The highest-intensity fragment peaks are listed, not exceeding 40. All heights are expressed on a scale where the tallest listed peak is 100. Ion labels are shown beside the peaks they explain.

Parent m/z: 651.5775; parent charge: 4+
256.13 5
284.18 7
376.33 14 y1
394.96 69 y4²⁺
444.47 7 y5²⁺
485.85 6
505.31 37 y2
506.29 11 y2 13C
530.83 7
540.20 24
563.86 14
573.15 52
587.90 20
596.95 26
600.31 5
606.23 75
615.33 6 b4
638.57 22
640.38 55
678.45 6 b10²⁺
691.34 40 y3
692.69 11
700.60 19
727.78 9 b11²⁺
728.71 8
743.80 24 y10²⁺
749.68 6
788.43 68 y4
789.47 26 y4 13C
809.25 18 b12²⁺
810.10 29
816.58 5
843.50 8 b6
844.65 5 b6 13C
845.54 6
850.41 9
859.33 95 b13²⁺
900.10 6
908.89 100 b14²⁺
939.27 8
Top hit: (+229.16)-LGQSLDC(+57.02)NAEVYVVPWEK(+229.16) with a calcium ion in place of two protons (+37.947 Da); the site is not settled
Confidence: highly likely, 90%
Neutral mass: 2602.281 Da

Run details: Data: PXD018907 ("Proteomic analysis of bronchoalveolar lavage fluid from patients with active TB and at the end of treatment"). The sample analysed here came from Homo sapiens. Recorded for this sample: material: bronchoalveolar lavage fluid supernatant; mixed groups: active TB pretreatment and end of treatment in one TMT set; extract: albumin and IgG depleted, C18 StageTip fractionated peptides; fraction: fraction 6. The protease used was trypsin. For these measurements the instrument was Orbitrap Fusion Lumos and fragmentation was done by CID. Expect fragment mass errors of up to 0.5 m/z.